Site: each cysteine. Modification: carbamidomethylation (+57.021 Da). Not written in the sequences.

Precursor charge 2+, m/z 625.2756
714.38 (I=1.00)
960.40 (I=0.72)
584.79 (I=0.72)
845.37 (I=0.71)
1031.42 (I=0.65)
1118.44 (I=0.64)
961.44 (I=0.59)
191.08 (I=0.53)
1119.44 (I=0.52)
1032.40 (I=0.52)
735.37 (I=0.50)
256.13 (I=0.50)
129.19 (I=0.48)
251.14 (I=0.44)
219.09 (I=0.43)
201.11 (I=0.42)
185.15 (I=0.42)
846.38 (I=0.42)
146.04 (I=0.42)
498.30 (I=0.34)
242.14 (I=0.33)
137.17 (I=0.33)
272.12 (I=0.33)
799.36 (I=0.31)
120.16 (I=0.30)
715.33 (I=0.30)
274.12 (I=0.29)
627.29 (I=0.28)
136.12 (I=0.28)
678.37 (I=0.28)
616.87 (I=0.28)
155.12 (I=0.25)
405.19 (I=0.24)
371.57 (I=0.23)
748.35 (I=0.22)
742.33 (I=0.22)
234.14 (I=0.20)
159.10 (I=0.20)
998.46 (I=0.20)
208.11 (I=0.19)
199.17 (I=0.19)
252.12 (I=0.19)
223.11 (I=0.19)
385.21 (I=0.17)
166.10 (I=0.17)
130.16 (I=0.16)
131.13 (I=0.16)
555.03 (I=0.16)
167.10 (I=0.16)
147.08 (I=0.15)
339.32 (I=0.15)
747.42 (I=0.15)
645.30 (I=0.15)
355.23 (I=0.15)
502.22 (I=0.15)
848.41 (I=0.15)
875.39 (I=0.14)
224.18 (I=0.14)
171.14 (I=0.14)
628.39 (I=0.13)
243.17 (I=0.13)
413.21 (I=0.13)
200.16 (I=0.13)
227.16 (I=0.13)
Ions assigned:
185.15 y1 +R[Label:13C(6)15N(4)]
256.13 y2 +A
385.21 y3 +E
498.30 y4 +I
627.29 y5 +E
714.38 y6 +S
845.37 y7 +M
960.40 y8 +D
1031.42 y9 +A
1118.44 y10 +S
219.09 b2 +MS
405.19 b4 +AD
201.11 b2-H2O
272.12 b3-H2O
191.08 a2
628.39 y5 iso1
715.33 y6 iso1
846.38 y7 iso1
1032.40 y9 iso1
1119.44 y10 iso1
Best candidate: MSADMSEIEAR[Label:13C(6)15N(4)]
Estimated probability: 99%
Alternatives: n/a
Chemical formula: C42[13C]6H82N10[15N]4O20S2
Mass error: +1.0 ppm
Share of listed intensity explained: 47%
Source protein: Mitogen-activated protein kinase kinase kinase 7 (MAP3K7, O43318)
Location: 388-398
Protein's organism: Homo sapiens
Precursor neutral mass: 1248.537 Da

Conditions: Material from Homo sapiens was analysed. MS used: Orbitrap Fusion. Fragment masses are of low resolution, good to about 0.5 m/z.